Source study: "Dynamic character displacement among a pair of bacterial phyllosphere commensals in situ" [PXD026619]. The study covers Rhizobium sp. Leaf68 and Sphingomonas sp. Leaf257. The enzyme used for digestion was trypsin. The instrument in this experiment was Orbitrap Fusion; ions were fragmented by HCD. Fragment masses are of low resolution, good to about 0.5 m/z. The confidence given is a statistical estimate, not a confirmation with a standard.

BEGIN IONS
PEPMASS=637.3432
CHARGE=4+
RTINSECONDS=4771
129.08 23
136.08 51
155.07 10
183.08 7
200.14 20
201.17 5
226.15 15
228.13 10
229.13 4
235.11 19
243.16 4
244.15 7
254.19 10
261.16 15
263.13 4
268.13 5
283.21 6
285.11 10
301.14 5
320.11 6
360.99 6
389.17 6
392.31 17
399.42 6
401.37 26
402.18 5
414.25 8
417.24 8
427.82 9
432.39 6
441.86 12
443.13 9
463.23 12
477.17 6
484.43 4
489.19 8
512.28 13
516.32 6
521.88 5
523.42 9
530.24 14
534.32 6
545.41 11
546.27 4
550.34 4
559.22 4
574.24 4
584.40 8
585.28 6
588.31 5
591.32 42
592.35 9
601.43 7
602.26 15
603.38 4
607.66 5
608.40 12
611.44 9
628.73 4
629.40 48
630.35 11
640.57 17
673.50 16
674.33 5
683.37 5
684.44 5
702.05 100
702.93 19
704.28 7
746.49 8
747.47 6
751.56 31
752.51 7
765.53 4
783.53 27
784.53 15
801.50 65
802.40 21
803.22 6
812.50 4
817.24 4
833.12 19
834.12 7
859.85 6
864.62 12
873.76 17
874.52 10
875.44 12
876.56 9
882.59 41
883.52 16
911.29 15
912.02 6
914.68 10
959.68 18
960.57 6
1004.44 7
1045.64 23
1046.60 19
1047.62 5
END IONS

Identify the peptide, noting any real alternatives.
KGGTVSVPGVYVGMGDKLPIGAAMNK
Estimated confidence: almost certain

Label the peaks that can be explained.
  136.08 immonium Y
  226.15 b(3)-NH3
  244.15 y(2)-NH3
  261.16 y(2)
  392.31 y(3)
  401.37 y(8)(2+)
  441.86 b(10)(2+)
  463.23 y(4)
  512.28 b(6)-H2O
  516.32 y(5)-H2O
  521.88 y(10)(2+)
  523.42 b(11)(2+)
  530.24 b(6)
  534.32 y(5)
  591.32 y(6)
  592.35 y(6) isotope
  611.44 b(7)-H2O
  629.40 b(7)
  630.35 b(7) isotope
  673.50 y(13)(2+)
  702.05 y(14)(2+)
  751.56 y(15)(2+)
  765.53 b(9)-H2O
  783.53 b(9)
  784.53 b(9) isotope
  801.50 y(8)
  802.40 y(8) isotope
  833.12 y(16)(2+)
  864.62 b(18)-H2O(2+) or b(10)-H2O
  873.76 b(18)(2+) or y(17)-H2O(2+)
  882.59 b(10) or y(17)(2+)
  911.29 y(18)(2+)
  914.68 y(9)
  959.68 y(19)(2+)
  1045.64 b(11)
  1046.60 b(11) isotope